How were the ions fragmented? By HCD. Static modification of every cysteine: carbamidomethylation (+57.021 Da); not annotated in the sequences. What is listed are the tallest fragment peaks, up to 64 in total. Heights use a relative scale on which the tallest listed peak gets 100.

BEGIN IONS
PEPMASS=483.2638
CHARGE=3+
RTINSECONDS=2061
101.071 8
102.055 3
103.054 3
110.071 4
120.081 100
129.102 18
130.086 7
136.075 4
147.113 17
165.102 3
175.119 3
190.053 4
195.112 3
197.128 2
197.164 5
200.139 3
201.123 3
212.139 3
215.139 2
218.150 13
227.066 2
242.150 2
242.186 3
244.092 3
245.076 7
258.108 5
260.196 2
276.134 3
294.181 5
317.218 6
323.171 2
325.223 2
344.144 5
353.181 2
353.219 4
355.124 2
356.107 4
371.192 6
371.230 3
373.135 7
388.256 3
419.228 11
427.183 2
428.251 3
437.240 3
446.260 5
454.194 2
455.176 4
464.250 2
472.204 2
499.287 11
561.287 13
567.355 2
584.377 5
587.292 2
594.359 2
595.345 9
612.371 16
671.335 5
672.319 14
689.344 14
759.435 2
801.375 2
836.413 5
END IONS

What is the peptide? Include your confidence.
KLEQLFQDEVAK (very strong)

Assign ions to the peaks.
147.113 y1 | 218.150 y2 | 317.218 y3 | 446.260 y4 | 561.287 y5 | 689.344 y6 | 836.413 y7 | 242.186 b2 | 371.230 b3 | 499.287 b4 | 612.371 b5 | 759.435 b6 | 129.102 y1-H2O | 130.086 y1-NH3 | 200.139 y2-H2O | 201.123 y2-NH3 | 428.251 y4-H2O | 671.335 y6-H2O | 672.319 y6-NH3 | 353.219 b3-H2O | 594.359 b5-H2O | 595.345 b5-NH3 | 584.377 a5 | 227.066 DE-H2O internal | 242.150 QL internal | 244.092 QD internal | 245.076 DE internal | 258.108 EQ internal | 276.134 FQ internal | 344.144 DEV internal | 353.181 LEQ-H2O internal | 355.124 QDE-H2O internal | 371.192 LEQ internal | 373.135 QDE internal | 472.204 QDEV internal | 101.071 Imm-Q | 102.055 Imm-E | 120.081 Imm-F

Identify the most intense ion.
The m/z 120.081 peak is Imm-F, meaning the immonium ion of phenylalanine.